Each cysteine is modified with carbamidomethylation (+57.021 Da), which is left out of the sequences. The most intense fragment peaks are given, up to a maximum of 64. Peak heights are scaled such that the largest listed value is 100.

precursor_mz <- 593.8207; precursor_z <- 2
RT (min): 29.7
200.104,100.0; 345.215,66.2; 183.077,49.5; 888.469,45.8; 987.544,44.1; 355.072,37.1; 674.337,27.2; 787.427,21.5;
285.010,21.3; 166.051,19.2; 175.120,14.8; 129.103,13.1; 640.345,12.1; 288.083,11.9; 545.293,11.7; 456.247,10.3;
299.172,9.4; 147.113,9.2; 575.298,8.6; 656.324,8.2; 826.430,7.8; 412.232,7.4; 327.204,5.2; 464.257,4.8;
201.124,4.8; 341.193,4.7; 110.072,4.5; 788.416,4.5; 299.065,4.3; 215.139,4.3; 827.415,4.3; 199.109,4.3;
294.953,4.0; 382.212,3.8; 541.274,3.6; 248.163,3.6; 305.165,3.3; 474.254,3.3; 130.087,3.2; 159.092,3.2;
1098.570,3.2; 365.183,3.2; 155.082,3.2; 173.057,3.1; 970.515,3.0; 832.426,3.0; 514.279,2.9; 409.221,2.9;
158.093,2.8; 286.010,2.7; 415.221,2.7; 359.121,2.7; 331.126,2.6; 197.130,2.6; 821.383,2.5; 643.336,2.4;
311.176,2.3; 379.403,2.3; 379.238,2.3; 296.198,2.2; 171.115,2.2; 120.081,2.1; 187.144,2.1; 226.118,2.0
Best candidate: AQVTIEAQ[+0.9840]PTK 0.99
Mods: deamidation on Q8; Formula: C51H87N13O19; Theoretical neutral mass: 1185.6241 Da; Error: +2.3 ppm; Protein match: Pregnancy-specific beta-1-glycoprotein 8 (PSG8, Q9UQ74); Protein positions: 34-44; Protein's organism: Homo sapiens; Order taken from the database: A1-Q2
Peak assignments:
* 147.113 = y1+
* 248.163 = y2+
* 345.215 = y3+
* 474.254 = y4+
* 545.293 = y5+
* 674.337 = y6+
* 787.427 = y7+
* 888.469 = y8+
* 987.544 = y9+
* 200.104 = b2+
* 299.172 = b3+
* 129.103 = y1-H2O+
* 130.087 = y1-NH3+
* 327.204 = y3-H2O+
* 456.247 = y4-H2O+
* 656.324 = y6-H2O+
* 970.515 = y9-NH3+
* 1098.570 = y10-NH3+
* 183.077 = b2-NH3+
* 382.212 = b4-H2O+
* 171.115 = internal PT-CO
* 187.144 = internal TI-CO
* 197.130 = internal TI-H2O
* 199.109 = internal PT
* 201.124 = internal VT
* 215.139 = internal TI
* 415.221 = internal TIEA

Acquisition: Species sampled: Homo sapiens. Fragmentation mode: HCD.